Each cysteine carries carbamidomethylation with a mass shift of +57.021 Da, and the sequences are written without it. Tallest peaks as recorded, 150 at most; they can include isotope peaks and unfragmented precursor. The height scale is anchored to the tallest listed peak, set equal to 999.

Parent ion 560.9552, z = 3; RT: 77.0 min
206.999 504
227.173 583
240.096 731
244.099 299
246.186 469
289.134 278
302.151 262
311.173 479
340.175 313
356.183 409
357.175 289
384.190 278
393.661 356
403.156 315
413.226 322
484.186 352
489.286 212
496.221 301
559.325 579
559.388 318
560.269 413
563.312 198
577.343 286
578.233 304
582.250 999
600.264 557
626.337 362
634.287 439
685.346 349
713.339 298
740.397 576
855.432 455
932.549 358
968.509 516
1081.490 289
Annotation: y2 = 246.186, y5 = 577.343, y6 = 740.397, y7 = 855.432, y8 = 968.509, b3 = 357.175, b5 = 600.264, b6 = 713.339, y5-H2O = 559.325, b2-H2O = 240.096, b5-H2O = 582.250
Best match: EQVQDLLDYMLSVK (very high, 99%)
Modifications: none
Chemical formula: C74H121N17O25S
Monoisotopic mass: 1679.8440 Da
Mass error: -0.2 ppm
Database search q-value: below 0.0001
Order not fixed by the main ion series: E1-V3, Q4-D5, M10-S12, V13-K14

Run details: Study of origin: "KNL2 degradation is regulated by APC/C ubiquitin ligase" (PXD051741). The sample analysed here came from Arabidopsis thaliana. Sample details: extract: IgG bead affinity purification, in-gel tryptic digest. Enzyme used for proteolysis: trypsin. The instrument in this experiment was maXis.